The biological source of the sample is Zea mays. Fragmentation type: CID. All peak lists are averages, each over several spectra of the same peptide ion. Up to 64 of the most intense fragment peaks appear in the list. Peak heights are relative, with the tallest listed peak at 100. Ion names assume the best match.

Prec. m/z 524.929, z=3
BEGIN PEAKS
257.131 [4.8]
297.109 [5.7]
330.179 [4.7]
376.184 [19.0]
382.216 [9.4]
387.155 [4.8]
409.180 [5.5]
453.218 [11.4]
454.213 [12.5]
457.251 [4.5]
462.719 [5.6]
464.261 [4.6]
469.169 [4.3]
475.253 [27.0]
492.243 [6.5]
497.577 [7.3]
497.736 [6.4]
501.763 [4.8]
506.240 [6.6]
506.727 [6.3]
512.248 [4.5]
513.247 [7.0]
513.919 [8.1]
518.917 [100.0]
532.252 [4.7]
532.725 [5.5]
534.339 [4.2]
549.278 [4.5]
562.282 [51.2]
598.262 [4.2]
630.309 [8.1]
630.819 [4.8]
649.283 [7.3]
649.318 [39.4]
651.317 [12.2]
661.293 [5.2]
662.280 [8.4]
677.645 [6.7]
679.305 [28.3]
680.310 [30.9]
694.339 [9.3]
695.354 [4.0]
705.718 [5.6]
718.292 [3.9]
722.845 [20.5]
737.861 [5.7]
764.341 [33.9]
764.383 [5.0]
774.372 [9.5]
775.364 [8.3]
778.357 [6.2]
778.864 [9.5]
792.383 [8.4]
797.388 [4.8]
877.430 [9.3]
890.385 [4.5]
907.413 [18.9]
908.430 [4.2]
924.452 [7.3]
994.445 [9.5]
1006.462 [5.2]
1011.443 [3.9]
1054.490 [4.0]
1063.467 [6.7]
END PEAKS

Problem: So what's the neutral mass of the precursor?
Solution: In daltons, 1571.765, from (m/z − 1.00728) × 3.

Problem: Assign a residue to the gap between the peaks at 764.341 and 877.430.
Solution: Between the peaks lies a gap of 113.089, matching leucine or isoleucine (L/I), for which the residue mass is 113.084.

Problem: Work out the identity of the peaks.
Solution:
* 297.109 = b(3)-NH3
* 376.184 = y(3)
* 382.216 = internal-QRP
* 453.218 = b(4)-NH3
* 454.213 = b(8)-NH3^2+
* 457.251 = y(4)-H2O
* 462.719 = b(8)^2+
* 475.253 = y(4)
* 506.240 = b(9)^2+
* 518.917 = precursor-H2O^3+
* 549.278 = b(5)-H2O
* 562.282 = y(5)
* 630.309 = y(11)^2+
* 630.819 = y(11)^2+ isotope
* 649.318 = y(6)
* 679.305 = b(6)-NH3
* 694.339 = y(12)^2+
* 722.845 = y(13)^2+
* 764.341 = y(7)
* 792.383 = b(7)-NH3
* 877.430 = y(8)
* 907.413 = b(8)-NH3
* 908.430 = b(8)-NH3 isotope
* 924.452 = b(8)
* 994.445 = b(9)-NH3
* 1006.462 = y(9)

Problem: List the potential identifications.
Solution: QGQRPELDSSVNSR
Confidence: near certain
Other possibilities: none in contention

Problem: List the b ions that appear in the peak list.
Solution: b8 and b9.

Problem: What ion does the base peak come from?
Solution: m/z 518.917 is labelled precursor-H2O^3+, which refers to the whole peptide after loss of water.